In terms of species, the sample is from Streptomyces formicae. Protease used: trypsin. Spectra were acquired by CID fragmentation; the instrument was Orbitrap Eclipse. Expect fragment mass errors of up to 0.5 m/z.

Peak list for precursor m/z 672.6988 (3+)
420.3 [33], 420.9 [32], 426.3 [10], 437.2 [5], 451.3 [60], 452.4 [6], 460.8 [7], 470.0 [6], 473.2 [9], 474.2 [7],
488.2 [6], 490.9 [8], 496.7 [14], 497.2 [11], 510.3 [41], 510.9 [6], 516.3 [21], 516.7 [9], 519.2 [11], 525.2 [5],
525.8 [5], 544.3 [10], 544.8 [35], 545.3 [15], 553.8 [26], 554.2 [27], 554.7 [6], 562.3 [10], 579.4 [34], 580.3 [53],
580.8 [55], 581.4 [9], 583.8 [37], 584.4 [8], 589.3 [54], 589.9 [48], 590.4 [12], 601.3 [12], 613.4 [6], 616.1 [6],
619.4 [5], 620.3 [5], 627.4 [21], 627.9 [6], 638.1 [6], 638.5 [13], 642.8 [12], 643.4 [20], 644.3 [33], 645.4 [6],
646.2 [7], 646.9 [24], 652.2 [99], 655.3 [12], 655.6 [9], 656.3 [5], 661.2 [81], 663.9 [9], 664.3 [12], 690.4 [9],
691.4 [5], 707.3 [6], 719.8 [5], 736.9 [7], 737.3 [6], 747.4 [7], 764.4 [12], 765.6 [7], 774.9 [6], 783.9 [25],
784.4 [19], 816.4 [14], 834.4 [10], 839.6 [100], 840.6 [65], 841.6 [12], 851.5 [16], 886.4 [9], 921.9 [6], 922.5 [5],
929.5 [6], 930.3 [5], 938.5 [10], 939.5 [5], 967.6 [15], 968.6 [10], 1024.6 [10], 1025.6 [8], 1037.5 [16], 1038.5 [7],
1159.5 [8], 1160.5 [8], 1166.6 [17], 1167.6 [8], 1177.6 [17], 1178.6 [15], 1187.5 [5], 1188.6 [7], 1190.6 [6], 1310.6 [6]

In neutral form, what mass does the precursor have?
The m/z less the proton mass (1.00728), all multiplied by 3, is 2015.075 Da.

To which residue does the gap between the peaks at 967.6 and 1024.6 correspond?
That is a gap of 57.0, so it matches glycine (G) (residue mass 57.0).

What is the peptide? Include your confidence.
[TMTpro]-AGEGGGTGTGGAPVVANIAR - 99%

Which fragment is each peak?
{"420.3": "y8^2+", "473.2": "y4", "544.3": "y5 or b3-18", "553.8": "b11^2+", "562.3": "b3", "580.3": "b12-18^2+", "589.3": "b12^2+", "601.3": "b4-18", "619.4": "b4", "638.1": "b13^2+", "642.8": "y14^2+", "643.4": "y6", "736.9": "b15^2+", "816.4": "b7-18", "834.4": "b7", "839.6": "y8", "840.6": "y8 isotope", "886.4": "b18^2+", "967.6": "y10", "968.6": "y10 isotope", "1024.6": "y11", "1025.6": "y11 isotope", "1177.6": "b12", "1178.6": "b12 isotope"}

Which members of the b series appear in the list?
b3, b4, b7, b11, b12, b13, b15 and b18.

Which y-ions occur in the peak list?
y4, y6, y8, y10, y11 and y14.

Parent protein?
Cell division protein FtsZ (ftsZ, A0A291Q5K3), residues 100 to 119.

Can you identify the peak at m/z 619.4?
The annotation at m/z 619.4 is b4, which stands for the first 4 residues (AGEG), charge 1+.